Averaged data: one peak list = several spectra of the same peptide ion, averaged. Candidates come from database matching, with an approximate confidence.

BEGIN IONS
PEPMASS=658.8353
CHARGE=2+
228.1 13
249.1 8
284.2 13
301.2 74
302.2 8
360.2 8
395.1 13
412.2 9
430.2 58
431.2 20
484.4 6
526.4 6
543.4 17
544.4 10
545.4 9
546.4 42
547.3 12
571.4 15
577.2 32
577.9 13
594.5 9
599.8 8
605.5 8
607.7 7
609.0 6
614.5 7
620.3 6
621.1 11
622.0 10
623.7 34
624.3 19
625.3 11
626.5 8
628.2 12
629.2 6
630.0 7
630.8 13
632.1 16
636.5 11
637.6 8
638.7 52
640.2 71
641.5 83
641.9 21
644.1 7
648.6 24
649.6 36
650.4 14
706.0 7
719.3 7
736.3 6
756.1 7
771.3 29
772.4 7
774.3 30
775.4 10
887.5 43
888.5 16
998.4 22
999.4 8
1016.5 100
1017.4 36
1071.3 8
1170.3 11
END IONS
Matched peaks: 360.2 [y3 +NVK] | 546.4 [y4 +W] | 774.3 [y6 +LD] | 887.5 [y7 +L] | 1016.5 [y8 +E] | 577.2 [y9++ +H] | 301.2 [b2 +YH] | 430.2 [b3 +E] | 543.4 [b4 +L] | 771.3 [b6 +LD] | 1071.3 [b8 +WN] | 228.1 [y2-H2O] | 412.2 [b3-H2O] | 649.6 [precursor-H2O++] | 431.2 [b3 iso1] | 547.3 [y4 iso1] | 772.4 [b6 iso1] | 775.4 [y6 iso1] | 888.5 [y7 iso1] | 1017.4 [y8 iso1]
Hits:
* YHELLDWNVK - 0.99
Modified residues: none | Share of listed intensity explained: 48% | Bonds covered: 7 of 9 | Order taken from the database: L5-D6, V9-K10

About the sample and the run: Source organism: Schizosaccharomyces pombe. The fragments were produced by CID. Low-resolution MS/MS; allow 0.5 m/z on fragment masses.